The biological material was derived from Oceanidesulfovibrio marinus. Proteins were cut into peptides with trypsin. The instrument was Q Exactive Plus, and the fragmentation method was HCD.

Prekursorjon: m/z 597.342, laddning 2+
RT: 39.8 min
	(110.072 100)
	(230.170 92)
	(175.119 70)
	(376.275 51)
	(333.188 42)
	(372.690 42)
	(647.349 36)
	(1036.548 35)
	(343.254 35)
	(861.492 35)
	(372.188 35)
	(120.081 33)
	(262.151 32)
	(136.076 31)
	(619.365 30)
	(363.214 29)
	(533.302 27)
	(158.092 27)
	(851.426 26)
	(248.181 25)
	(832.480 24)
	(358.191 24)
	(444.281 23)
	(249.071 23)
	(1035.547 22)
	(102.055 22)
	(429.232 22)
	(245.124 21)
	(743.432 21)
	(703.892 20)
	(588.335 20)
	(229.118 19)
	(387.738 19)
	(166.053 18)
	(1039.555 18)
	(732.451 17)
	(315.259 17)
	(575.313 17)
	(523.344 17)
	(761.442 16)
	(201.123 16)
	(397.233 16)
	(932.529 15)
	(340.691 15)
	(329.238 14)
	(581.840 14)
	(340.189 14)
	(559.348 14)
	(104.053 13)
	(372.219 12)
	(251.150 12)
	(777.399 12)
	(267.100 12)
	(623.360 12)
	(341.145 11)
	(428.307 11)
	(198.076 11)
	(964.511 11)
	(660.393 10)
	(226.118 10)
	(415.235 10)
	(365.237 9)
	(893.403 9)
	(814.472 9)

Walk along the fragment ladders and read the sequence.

The precursor, m/z 597.342 with charge state 2+, has neutral mass 1192.669 Da.

y series | from C-terminus | start H2O + H+ (19.018):
y1 175.119: +156.101 = R
y2 262.151: +87.032 = S
y3 333.188: +71.037 = A
y5 575.313: +242.125 = tentatively E + L/I, order unknown
y7 851.426: +276.113 = tentatively E + F, order unknown
Remaining mass between the last y ion and MH+: 342.25 = L/I with the terminal +229.16

We read the b series from the N-terminus, starting from a proton (1.007):
b1 343.254: +342.247 = L/I with the terminal +229.16
b3 619.365: +276.111 = tentatively E + F, order unknown
b4 732.451: +113.086 = L/I
b5 861.492: +129.041 = E
b6 932.529: +71.037 = A
MH+ less water exceeds the last b ion by 243.14, corresponding to tentatively R + S, order unknown

Sequence with mass gaps: [TMT6plex]-L<gap 276.111>LEASR. Any L could be I.

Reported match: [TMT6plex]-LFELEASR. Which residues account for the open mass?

276.111: FE, 276.111 by calculation
Peptide mass: 1192.665 Da (calculated).

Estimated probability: 99%
Annotation: {"Imm-E": 102.06, "Imm-F": 120.08, "y1-NH3": 158.09, "y1": 175.12, "whole tag": 230.17, "y2-NH3": 245.12, "y2": 262.15, "a1": 315.26, "y3": 333.19, "b1": 343.25, "y5": 575.31, "precursor-H2O 2+": 588.34, "b3": 619.37, "b4": 732.45, "y7": 851.43, "b5": 861.49, "b6": 932.53}